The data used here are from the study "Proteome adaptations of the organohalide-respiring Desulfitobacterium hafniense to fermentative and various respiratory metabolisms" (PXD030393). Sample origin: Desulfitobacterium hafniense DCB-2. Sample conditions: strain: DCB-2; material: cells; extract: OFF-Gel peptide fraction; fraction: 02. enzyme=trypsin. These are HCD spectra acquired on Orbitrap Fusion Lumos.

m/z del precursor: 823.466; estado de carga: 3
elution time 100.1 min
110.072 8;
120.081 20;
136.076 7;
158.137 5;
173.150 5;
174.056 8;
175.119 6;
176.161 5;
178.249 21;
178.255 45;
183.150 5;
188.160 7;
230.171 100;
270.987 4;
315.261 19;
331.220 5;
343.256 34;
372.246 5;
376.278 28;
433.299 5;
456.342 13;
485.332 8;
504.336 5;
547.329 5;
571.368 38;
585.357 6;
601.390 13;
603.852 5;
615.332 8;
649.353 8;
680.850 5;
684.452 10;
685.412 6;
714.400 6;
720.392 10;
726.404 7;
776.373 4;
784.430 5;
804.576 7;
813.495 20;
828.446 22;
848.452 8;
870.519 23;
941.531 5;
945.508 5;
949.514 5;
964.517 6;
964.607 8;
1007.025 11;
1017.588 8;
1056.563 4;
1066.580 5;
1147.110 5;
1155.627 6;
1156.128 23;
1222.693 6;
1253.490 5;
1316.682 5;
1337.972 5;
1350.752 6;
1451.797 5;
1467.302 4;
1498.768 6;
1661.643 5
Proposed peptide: (tmt)-LIDLEGFTQEEC(cam)AK(tmt)K(tmt) (99%)
PTMs: a TMT 6/10/11-plex tag on the N-terminus, carbamidomethylation on C12, a TMT 6/10/11-plex tag on K14 and a TMT 6/10/11-plex tag on K15
Share of listed intensity explained: 55%
Protein match: UPF0251 protein Dhaf_1981 (Dhaf_1981, B8FRA6)
Protein positions: 44-58
Taxon: Desulfitobacterium hafniense
Measured neutral mass: 2467.376 Da
Annotation:
m/z 120.081: F immonium
m/z 230.171: whole tag
m/z 315.261: a1
m/z 343.256: b1
m/z 376.278: y1
m/z 456.342: b2
m/z 547.329: y5 2+
m/z 571.368: b3
m/z 684.452: b4
m/z 726.404: y8 2+
m/z 804.576: y3
m/z 813.495: b5
m/z 828.446: y10 2+
m/z 870.519: b6
m/z 949.514: y12 2+
m/z 964.607: y4
m/z 1007.025: y13 2+
m/z 1017.588: b7
m/z 1222.693: y6
m/z 1350.752: y7
m/z 1451.797: y8